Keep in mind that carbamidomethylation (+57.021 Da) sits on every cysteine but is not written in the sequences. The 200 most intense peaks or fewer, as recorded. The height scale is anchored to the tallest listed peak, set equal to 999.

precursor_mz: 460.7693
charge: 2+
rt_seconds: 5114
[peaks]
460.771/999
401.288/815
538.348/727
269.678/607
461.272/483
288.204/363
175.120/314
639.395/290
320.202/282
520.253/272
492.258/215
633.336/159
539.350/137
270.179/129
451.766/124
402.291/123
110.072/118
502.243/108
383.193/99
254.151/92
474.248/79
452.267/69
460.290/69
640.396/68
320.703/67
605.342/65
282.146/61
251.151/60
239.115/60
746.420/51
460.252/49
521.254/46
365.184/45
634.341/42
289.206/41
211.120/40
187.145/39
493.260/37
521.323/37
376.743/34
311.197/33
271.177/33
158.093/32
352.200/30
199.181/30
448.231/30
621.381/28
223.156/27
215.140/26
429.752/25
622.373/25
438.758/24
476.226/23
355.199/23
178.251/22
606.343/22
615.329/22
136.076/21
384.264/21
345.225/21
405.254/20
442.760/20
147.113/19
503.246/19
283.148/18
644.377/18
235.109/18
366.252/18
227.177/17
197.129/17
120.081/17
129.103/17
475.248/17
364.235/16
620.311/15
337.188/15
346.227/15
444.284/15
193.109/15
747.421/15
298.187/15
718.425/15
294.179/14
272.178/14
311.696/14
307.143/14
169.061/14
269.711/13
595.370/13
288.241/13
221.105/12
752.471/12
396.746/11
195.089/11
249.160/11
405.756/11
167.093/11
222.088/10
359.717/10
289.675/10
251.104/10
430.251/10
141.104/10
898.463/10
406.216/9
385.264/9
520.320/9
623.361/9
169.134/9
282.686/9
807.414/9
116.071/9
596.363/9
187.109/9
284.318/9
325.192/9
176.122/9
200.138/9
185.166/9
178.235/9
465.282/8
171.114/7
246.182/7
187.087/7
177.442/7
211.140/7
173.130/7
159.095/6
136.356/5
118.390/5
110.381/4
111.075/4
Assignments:
175.120 → y1 +R
288.204 → y2 +I
401.288 → y3 +L
538.348 → y4 +H
269.678 → y4++
639.395 → y5 +T
320.202 → y5++
376.743 → y6++ +L
405.254 → y7++ +G
169.061 → b2 +(pyro)-QG
282.146 → b3 +L
383.193 → b4 +T
520.253 → b5 +H
633.336 → b6 +L
746.420 → b7 +I
158.093 → y1-NH3
271.177 → y2-NH3
384.264 → y3-NH3
521.323 → y4-NH3
621.381 → y5-H2O
622.373 → y5-NH3
311.197 → y5-H2O++
365.184 → b4-H2O
502.243 → b5-H2O
615.329 → b6-H2O
254.151 → a3
355.199 → a4
492.258 → a5
605.342 → a6
718.425 → a7
451.766 → precursor-H2O++
460.771 → precursor++
171.114 → GL internal
187.145 → LT-CO internal
197.129 → LT-H2O internal
199.181 → LI-CO internal
211.120 → TH-CO internal
215.140 → LT internal
221.105 → TH-H2O internal
223.156 → HL-CO internal
227.177 → LI internal
239.115 → TH internal
251.151 → HL internal
352.200 → LTH internal
364.235 → HLI internal
465.282 → LTHL internal
110.072 → Imm-H
111.075 → Imm-H isotope
159.095 → y1-NH3 isotope
176.122 → y1 isotope
270.179 → y4++ isotope
272.178 → y2-NH3 isotope
283.148 → b3 isotope
289.206 → y2 isotope
311.696 → y5-H2O++ isotope
320.703 → y5++ isotope
385.264 → y3-NH3 isotope
402.291 → y3 isotope
405.756 → y7++ isotope
452.267 → precursor-H2O++ isotope
461.272 → precursor++ isotope
493.260 → a5 isotope
503.246 → b5-H2O isotope
521.254 → b5 isotope
539.350 → y4 isotope
606.343 → a6 isotope
634.341 → b6 isotope
640.396 → y5 isotope
747.421 → b7 isotope
Top hit: (pyro)-QGLTHLIR
Posterior probability: 99%
Mods: cyclisation to pyroglutamate on the N-terminus
Calculated mass: 919.5240 Da
Share of listed intensity explained: 89%
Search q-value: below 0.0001
Protein match: Peptidase_M16 domain-containing protein (ucr-2.1, G5EDD1)
Location: 78-85
Residues the ladder does not order: none

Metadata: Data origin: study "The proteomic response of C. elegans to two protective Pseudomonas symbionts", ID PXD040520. Origin (species): Caenorhabditis elegans. Sample details: material: whole body; genotype: wild type; treatment: Escherichia coli OP50 (control); time: 12 h post L4 (young adult); medium: peptone-free medium plates. Cleaved with trypsin. The spectra come from Orbitrap Fusion Lumos, and fragmentation was by HCD.